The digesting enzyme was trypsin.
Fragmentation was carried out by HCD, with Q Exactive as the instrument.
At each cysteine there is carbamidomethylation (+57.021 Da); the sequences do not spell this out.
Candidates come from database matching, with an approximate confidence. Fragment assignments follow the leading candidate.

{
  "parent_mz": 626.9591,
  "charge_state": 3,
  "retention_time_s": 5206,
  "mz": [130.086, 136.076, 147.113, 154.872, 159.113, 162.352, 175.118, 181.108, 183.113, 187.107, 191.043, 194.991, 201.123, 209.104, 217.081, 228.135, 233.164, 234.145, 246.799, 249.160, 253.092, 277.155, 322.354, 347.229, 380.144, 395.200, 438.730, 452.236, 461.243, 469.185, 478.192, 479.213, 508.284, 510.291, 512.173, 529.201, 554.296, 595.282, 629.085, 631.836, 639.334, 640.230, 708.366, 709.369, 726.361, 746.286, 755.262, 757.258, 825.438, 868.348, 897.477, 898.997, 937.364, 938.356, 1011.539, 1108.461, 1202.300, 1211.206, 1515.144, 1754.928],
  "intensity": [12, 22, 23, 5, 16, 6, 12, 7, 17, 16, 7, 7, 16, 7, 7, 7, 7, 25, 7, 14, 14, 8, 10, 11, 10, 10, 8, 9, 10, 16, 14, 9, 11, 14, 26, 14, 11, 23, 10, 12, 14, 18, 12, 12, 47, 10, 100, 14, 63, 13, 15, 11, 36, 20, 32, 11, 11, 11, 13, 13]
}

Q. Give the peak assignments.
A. y1 +K at 147.113; y2 +S at 234.145; y3 +I at 347.229; y4 +Y at 510.291; y5 +E at 639.334; y6 +S at 726.361; y7 +V at 825.438; y9 +SV at 1011.539; b2 +HD at 253.092; b5 +SGD at 512.173; b6 +Q at 640.230; b7 +D at 755.262; b8 +I at 868.348; b9^2+ +S at 478.192; y1-NH3 at 130.086; y6-H2O at 708.366; y10-NH3^2+ at 554.296; b9-H2O at 937.364; b9-NH3 at 938.356; b9-H2O^2+ at 469.185; int. SV-CO at 159.113; int. IS-H2O at 183.113; int. SV at 187.107; int. IS at 201.123; int. SE at 217.081; int. YI-CO at 249.160; int. YI at 277.155; int. SEY at 380.144; int. VSEY at 479.213; imm. Y at 136.076

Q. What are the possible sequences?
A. HDSGDQDISVVSEYISK (very high, 99%)